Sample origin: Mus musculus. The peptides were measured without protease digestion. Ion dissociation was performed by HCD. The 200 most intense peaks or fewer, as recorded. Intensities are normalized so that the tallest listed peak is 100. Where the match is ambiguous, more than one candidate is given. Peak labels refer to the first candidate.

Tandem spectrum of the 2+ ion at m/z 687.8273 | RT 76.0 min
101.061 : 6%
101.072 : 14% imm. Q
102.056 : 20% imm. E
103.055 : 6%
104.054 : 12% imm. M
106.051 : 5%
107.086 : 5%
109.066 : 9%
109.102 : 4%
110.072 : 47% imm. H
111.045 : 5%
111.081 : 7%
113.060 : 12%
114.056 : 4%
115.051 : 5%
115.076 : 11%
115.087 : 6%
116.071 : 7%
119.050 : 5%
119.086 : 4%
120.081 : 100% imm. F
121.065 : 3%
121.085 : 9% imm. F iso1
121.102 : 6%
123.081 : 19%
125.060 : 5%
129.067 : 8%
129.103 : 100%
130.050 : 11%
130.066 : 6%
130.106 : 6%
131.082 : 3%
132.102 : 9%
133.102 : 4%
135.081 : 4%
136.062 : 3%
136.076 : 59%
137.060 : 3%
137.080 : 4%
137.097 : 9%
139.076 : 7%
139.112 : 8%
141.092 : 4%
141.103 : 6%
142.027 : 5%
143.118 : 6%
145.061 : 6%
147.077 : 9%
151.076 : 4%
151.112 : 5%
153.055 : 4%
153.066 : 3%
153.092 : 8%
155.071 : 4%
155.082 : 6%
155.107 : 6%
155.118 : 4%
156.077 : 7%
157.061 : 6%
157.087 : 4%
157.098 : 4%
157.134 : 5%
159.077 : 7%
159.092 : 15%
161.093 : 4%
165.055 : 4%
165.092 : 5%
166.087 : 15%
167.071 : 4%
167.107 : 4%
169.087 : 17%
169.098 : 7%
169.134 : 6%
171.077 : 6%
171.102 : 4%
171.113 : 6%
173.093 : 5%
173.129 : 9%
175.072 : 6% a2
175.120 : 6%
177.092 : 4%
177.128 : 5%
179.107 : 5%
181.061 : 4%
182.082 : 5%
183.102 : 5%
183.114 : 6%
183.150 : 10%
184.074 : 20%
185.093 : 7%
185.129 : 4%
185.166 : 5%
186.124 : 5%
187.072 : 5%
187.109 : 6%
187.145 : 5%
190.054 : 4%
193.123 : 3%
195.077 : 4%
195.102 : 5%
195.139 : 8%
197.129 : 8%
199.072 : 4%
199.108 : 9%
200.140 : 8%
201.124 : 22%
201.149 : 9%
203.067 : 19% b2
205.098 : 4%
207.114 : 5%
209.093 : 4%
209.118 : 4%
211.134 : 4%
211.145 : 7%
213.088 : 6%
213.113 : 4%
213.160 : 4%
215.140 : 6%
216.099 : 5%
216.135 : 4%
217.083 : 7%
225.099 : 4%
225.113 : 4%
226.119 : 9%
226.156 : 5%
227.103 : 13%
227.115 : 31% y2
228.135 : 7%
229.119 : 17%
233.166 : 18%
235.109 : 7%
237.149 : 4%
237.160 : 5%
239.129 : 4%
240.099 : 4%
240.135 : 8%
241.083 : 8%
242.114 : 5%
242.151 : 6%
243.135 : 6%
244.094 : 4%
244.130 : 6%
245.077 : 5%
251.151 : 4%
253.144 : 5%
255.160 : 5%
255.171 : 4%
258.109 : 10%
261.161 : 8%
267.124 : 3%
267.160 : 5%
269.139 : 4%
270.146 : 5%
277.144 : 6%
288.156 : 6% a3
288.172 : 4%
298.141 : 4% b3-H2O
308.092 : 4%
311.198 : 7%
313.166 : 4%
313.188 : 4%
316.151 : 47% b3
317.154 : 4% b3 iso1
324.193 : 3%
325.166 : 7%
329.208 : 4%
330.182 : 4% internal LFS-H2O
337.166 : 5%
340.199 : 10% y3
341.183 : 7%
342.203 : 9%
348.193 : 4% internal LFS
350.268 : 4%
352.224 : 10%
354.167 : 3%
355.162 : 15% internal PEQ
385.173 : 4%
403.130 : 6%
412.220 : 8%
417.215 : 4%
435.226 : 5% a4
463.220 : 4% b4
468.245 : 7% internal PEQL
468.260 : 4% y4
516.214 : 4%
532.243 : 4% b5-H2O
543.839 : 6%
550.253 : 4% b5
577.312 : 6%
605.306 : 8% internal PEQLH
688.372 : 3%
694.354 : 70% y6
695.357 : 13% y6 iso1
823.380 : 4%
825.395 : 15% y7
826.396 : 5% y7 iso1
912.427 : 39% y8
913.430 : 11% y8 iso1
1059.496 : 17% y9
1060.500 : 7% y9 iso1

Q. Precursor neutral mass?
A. It is 1373.640 Da, since (m/z − 1.00728) × 2 gives that value.

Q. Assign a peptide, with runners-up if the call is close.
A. SDLFSMPEQLHA (confidence 0.99)

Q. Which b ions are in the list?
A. b2, b3, b4 and b5.

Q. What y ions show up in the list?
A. y2, y3, y4, y6, y7, y8 and y9.

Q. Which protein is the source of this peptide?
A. Protein FAM171B (Fam171b, Q14CH0), residues 544 to 555.